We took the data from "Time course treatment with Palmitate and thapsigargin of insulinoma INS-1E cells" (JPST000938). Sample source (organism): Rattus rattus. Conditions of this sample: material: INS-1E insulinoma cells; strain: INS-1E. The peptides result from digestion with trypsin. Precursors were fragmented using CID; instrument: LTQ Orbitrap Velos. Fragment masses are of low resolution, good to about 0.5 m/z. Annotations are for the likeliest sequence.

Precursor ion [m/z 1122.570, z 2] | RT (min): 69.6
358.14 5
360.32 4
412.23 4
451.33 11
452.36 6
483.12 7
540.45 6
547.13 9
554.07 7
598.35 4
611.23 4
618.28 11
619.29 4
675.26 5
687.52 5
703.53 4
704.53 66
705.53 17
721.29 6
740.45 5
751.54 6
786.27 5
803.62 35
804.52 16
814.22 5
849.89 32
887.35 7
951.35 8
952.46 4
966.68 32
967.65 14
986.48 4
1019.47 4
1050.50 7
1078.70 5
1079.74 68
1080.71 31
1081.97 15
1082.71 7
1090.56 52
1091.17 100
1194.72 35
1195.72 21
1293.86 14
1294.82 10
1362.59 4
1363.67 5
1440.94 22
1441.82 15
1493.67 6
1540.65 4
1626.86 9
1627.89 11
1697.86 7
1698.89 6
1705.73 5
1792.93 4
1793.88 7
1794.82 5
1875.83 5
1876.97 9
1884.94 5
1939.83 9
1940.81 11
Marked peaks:
451.33 y1
704.53 y3
803.62 y4
966.68 y5
1079.74 y6
1194.72 y7
1293.86 y8
1440.94 y9
1626.86 y11
814.22 y11(2+)
1697.86 y12
849.89 y12(2+)
547.13 b4
618.28 b5
675.26 b6
951.35 b8
1050.50 b9
1540.65 b13
1793.88 b15
687.52 y3-NH3
786.27 b7-H2O
619.29 b5 iso1
705.53 y3 iso1
804.52 y4 iso1
952.46 b8 iso1
967.65 y5 iso1
1080.71 y6 iso1
1195.72 y7 iso1
1294.82 y8 iso1
1441.82 y9 iso1
1627.89 y11 iso1
1698.89 y12 iso1
1794.82 b15 iso1
Best candidate: [Acetyl]-M[Oxidation]QNDAGEFVDLYVPRK[iTRAQ8plex]
Estimated probability: 99%
Modified residues: acetylation on the N-terminus, oxidation on M1 and an iTRAQ 8-plex tag on K16 | Molecular formula: C92[13C]7H154N25[15N]O31S | Calculated mass: 2243.1199 Da | Matched intensity: 63% | Bonds covered: 11 of 15 | Neutral mass: 2243.125 Da